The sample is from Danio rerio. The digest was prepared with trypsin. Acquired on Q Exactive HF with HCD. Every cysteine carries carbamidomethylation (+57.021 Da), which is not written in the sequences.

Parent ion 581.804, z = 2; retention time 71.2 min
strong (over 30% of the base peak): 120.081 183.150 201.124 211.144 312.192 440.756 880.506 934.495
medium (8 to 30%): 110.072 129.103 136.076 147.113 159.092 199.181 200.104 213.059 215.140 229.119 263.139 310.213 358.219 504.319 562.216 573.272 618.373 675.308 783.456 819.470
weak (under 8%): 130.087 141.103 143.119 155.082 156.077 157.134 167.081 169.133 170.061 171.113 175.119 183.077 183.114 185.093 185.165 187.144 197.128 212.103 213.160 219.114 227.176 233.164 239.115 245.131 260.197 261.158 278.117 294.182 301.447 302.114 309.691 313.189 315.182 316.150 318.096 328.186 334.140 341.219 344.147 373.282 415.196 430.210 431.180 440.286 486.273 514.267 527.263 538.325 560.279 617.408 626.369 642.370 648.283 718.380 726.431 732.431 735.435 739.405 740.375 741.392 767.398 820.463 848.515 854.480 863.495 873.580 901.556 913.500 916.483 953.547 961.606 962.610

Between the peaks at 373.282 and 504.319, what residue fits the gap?
A gap of 131.037 fits methionine (M), residue mass 131.040.

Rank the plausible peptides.
DLDSDIMLIK, 99%

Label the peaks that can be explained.
147.113 [y1] | 260.197 [y2] | 373.282 [y3] | 504.319 [y4] | 617.408 [y5] | 732.431 [y6] | 819.470 [y7] | 934.495 [y8] | 229.119 [b2] | 344.147 [b3] | 431.180 [b4] | 129.103 [y1-H2O] | 130.087 [y1-NH3] | 916.483 [y8-H2O] | 201.124 [a2] | 316.150 [a3] | 318.096 [DSD internal] | 358.219 [IML internal]